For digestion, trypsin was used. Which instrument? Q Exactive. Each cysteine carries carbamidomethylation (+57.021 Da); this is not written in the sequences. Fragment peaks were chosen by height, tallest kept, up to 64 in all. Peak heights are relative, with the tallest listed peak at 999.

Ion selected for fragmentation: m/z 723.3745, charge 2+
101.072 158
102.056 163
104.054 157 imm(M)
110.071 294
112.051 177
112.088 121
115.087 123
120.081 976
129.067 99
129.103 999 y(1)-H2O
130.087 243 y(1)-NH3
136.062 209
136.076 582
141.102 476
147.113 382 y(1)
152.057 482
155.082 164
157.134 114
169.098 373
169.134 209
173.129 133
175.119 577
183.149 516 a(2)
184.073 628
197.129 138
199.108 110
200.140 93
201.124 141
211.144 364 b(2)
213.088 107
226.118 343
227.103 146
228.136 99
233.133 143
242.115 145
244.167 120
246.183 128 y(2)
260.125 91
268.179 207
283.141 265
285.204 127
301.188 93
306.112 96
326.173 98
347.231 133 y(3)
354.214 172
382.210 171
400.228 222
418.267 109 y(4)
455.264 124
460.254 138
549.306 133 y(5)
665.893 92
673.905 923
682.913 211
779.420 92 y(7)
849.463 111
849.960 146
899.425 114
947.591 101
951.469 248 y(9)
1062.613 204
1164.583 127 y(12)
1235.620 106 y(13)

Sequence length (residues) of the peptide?
Residues: 15.

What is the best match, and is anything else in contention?
1. LPAGGVGDMVMATVK 0.90

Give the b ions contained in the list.
b2.

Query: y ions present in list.
y1, y2, y3, y4, y5, y7, y9, y12 and y13.

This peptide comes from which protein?
60S ribosomal protein L23 (NCU02905, Q7SHJ9), residues 51 to 65.